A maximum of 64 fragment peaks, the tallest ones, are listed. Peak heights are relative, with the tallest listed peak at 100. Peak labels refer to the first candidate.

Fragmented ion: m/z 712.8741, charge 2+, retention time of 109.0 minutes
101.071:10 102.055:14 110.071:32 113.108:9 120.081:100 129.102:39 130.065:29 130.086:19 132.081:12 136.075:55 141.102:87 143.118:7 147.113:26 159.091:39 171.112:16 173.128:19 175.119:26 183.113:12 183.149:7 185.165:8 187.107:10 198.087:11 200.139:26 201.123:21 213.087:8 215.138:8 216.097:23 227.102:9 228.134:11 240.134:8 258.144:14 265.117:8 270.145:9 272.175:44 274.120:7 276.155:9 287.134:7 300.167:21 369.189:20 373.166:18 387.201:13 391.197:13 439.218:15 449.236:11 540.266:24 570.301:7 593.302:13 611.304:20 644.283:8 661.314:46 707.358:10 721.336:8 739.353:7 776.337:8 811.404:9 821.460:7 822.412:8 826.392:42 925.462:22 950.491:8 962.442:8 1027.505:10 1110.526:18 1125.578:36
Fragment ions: 147.113 (y1 +K), 276.155 (y2 +E), 439.218 (y3 +Y), 540.266 (y4 +T), 611.304 (y5 +A), 826.392 (y7 +SQ), 925.462 (y8 +V), 1125.578 (y10 +SL), 300.167 (b2 +IW), 387.201 (b3 +S), 129.102 (y1-18), 130.086 (y1-17), 258.144 (y2-18), 369.189 (b3-18), 272.175 (a2), 287.134 (int. SQA), 101.071 (imm Q), 102.055 (imm E), 136.075 (imm Y), 159.091 (imm W)
Call: IWSLVSQATYEK, near certain
Error: -0.8 ppm; Matched intensity: 40%; Bond coverage: 9 of 11; Organism: Schistosoma mansoni; Residues the ladder does not order: I1-W2, S6-Q7
Probably mixed in: IGFFSVDPDTNSK [z=2] - 171.112 (b2), 449.236 (y4), 661.314 (y6), 776.337 (y7), 962.442 (y9)

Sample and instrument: The material is from Schistosoma mansoni. Experimental condition: material: male posterior third (back end); time: adult, 45 days after mouse infection; sex: male. Proteins were digested with trypsin.